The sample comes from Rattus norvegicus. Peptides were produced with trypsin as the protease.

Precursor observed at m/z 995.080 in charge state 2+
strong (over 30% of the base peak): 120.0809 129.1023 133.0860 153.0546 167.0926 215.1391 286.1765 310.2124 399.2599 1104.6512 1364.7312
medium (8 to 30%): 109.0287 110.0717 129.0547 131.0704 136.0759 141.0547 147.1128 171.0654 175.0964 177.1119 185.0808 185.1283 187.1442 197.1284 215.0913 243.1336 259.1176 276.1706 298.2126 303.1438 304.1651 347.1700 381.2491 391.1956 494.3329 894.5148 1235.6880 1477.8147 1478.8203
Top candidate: ITIALLEMPLPVTHSVVR
Chance of being right: 0.90
Next best: none
PTMs: none
Molecular formula: C91H157N23O24S
Backbone bonds with an ion: 7 of 17
Order not shown by the fragments: I1-T2, I3-A4, P9-L10, P11-R18
Peak annotations: imm. H (110.0717) | a(2) (187.1442) | b(2)-H2O (197.1284) | b(2) (215.1391) | TIA internal (286.1765) | IAL internal (298.2126) | b(3)-H2O (310.2124) | b(4)-H2O (381.2491) | b(4) (399.2599) | b(5)-H2O (494.3329) | y(8) (894.5148) | y(10) (1104.6512) | y(11) (1235.6880) | y(12) (1364.7312) | y(13) (1477.8147) | y(13) isotope (1478.8203)